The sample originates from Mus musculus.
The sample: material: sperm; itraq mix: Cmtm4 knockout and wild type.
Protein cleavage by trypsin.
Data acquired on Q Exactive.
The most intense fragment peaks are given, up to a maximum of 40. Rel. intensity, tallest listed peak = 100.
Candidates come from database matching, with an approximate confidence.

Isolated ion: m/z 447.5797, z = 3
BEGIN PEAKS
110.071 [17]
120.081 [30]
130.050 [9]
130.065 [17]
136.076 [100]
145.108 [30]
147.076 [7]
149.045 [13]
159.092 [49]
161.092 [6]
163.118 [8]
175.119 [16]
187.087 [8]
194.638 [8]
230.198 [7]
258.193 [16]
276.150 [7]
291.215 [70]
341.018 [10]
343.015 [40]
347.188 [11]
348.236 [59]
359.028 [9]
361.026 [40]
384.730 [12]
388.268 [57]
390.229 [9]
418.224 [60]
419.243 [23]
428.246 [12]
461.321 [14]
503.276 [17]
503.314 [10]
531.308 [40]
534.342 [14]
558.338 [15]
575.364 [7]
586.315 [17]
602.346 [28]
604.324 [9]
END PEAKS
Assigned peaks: 136.076 Y immonium, 145.108 whole tag, 159.092 W immonium, 194.638 y2 2+, 230.198 a1, 258.193 b1, 291.215 y1, 388.268 y2, 503.276 b3, 586.315 b4-H2O, 604.324 b4
Candidate peptides:
  (itraq4)-IMNTWYPK(itraq4) - 99%
PTMs: an iTRAQ 4-plex tag on the N-terminus and an iTRAQ 4-plex tag on K8
Chemical formula: C58[13C]6H97N13[15N]2O14S
Explained intensity: 41%
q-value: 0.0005
Protein match: Dynein axonemal heavy chain 12 (Dnah12, Q3V0Q1)
Position in protein: 259-266